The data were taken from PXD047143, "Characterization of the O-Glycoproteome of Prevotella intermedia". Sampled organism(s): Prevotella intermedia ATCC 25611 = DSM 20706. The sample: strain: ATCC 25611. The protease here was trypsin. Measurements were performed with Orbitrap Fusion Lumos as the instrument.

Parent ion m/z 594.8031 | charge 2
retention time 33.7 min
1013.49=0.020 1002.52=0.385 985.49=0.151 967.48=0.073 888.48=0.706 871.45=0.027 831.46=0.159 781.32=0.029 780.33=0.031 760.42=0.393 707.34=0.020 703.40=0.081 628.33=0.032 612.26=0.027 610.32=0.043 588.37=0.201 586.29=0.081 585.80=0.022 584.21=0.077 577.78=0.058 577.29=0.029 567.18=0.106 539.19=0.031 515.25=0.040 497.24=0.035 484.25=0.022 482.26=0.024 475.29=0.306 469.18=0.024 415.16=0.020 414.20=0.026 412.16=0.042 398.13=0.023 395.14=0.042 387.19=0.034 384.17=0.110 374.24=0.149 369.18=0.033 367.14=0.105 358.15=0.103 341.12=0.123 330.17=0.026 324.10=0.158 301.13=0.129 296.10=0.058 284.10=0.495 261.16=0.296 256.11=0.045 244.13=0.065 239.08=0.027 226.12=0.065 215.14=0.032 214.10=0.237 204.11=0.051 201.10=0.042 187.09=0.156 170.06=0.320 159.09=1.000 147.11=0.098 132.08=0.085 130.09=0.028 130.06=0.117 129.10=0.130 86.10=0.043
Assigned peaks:
159.09 → imm. W
888.48 → y9
284.10 → b2-NH3
760.42 → y7
1002.52 → y10
475.29 → y4
261.16 → y2
588.37 → y5
831.46 → y8
985.49 → y10-NH3
374.24 → y3
129.10 → y1-H2O
301.13 → b2
341.12 → b3-NH3
358.15 → b3
147.11 → y1
586.29 → parent-NH3++
703.40 → y6
584.21 → b6-NH3
244.13 → y2-NH3
86.10 → imm. L/I
412.16 → b4-NH3
387.19 → internal GDIT
215.14 → internal IT
130.09 → y1-NH3
871.45 → y9-NH3
330.17 → internal DIT
469.18 → b5-NH3
585.80 → parent-H2O++
Candidate: WNGAGDITLNK, probability 99%
Modifications: none; Share of listed intensity explained: 70%; Bonds covered: 10 of 10; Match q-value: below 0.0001; Measured neutral mass: 1187.592 Da